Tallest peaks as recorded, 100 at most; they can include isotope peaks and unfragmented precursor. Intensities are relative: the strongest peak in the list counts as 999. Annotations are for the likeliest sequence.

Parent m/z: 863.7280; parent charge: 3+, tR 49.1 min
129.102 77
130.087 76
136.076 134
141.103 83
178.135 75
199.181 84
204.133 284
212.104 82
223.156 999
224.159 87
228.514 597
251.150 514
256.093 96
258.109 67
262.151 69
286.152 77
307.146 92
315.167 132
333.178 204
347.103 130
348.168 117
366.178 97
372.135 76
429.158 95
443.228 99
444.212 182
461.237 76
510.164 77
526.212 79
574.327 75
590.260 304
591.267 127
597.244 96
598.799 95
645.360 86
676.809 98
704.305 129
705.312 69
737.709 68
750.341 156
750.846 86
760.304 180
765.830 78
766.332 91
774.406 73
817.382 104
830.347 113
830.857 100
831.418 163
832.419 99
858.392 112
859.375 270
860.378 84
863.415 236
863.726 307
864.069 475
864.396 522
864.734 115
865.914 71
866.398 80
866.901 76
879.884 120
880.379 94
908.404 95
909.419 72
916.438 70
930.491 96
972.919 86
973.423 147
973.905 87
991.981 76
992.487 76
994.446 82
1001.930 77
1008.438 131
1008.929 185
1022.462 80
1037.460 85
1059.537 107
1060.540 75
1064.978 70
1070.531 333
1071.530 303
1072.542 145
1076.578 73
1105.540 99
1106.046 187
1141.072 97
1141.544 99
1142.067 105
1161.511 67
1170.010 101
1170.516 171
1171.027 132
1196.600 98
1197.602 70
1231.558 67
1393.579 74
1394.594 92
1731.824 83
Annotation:
y2 +E[+57.0215]K: 333.18
y3 +Q: 461.24
y4 +I: 574.33
y5 +A: 645.36
y6 +E: 774.41
y7 +G: 831.42
y8 +V: 930.49
y9 +E: 1059.54
y10 +H: 1196.60
y10++: 598.80
y14++: 865.91
y19++: 1170.01
b2 +HI: 251.15
b3 +D: 366.18
b4 +C[+57.0215]: 526.21
b5 +A: 597.24
b6 +Y: 760.30
b7 +V: 859.38
b8 +Y: 1022.46
b11 +QNE: 1393.58
b12++ +H: 765.83
b13++ +E: 830.35
b14++ +V: 879.88
b15++ +G: 908.40
b16++ +E: 972.92
b17++ +A: 1008.44
b18++ +I: 1064.98
y1-H2O: 129.10
y1-NH3: 130.09
y2-H2O: 315.17
y3-H2O: 443.23
y3-NH3: 444.21
y19-NH3++: 1161.51
b3-H2O: 348.17
a2: 223.16
a8: 994.45
prec+++: 863.73
internal-GEA: 258.11
internal-DC[+57.0215]A: 347.10
internal-DC[+57.0215]AY: 510.16
immonium Y: 136.08
a2 isotope: 224.16
b12++ isotope: 766.33
y7 isotope: 832.42
b7 isotope: 860.38
b14++ isotope: 880.38
b16++ isotope: 973.42
y9 isotope: 1060.54
y19++ isotope: 1170.52
y19++ 2nd isotope: 1171.03
y10 isotope: 1197.60
Sequence: HIDC[+57.0215]AYVYQNEHEVGEAIQE[+57.0215]K (toss-up, 55%); alternatively HIDC[+57.0215]AYVYQNEHEVGEAIQEK[+57.0215] (long shot, 20%)
Localization is not certain.
Precursor neutral mass: 2588.162 Da

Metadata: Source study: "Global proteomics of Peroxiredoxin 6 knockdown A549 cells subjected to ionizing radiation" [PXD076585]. organism=Homo sapiens. The sample: strain: A549; material: cells. Proteins were digested with trypsin. How were the spectra acquired? On Orbitrap Exploris 480, using HCD.